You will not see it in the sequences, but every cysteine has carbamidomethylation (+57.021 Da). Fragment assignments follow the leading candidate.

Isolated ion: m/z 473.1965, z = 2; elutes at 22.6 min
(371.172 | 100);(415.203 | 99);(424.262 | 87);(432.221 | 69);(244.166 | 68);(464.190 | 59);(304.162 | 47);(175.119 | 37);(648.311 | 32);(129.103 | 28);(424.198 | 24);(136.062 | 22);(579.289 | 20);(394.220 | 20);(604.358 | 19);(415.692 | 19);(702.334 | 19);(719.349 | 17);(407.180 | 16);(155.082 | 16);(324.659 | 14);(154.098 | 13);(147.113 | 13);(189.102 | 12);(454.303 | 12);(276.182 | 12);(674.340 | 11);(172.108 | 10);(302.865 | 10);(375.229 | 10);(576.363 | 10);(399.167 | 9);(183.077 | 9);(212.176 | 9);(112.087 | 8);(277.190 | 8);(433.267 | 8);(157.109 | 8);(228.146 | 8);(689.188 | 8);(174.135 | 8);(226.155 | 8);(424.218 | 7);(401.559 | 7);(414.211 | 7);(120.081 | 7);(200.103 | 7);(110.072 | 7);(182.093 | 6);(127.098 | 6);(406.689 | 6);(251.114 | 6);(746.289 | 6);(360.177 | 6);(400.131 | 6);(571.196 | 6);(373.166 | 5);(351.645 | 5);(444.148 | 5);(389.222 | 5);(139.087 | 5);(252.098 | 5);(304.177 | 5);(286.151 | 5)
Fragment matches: 112.087 is immonium R-NH3, 120.081 is immonium F, 157.109 is y1-H2O, 172.108 is a2, 175.119 is y1, 182.093 is b2-H2O, 183.077 is b2-NH3, 200.103 is b2, 286.151 is y2-H2O, 304.162 is y2, 324.659 is y5-H3PO4++, 360.177 is y6-H3PO4++, 414.211 is y3-H2O, 432.221 is y3, 464.190 is precursor-H2O++, 579.289 is y4, 648.311 is y5-H3PO4, 719.349 is y6-H3PO4, 746.289 is y5
Assignment: QAS[Phospho]FQER
Reliability: very strong
Monoisotopic mass: 944.3753 Da | Error: +3.3 ppm | Bonds covered: 5 of 6 | Species: Homo sapiens | Precursor neutral mass: 944.378 Da | Order not fixed by the main ion series: Q1-A2

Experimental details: The sample is from Homo sapiens. The sample: material: brain tissue, entorhinal cortex; clinical group: Alzheimer's disease (Braak stage III-IV); extract: Fe(III)-IMAC phosphopeptide enrichment. Enzymatic digestion was performed using trypsin. These are HCD spectra acquired on Q Exactive HF.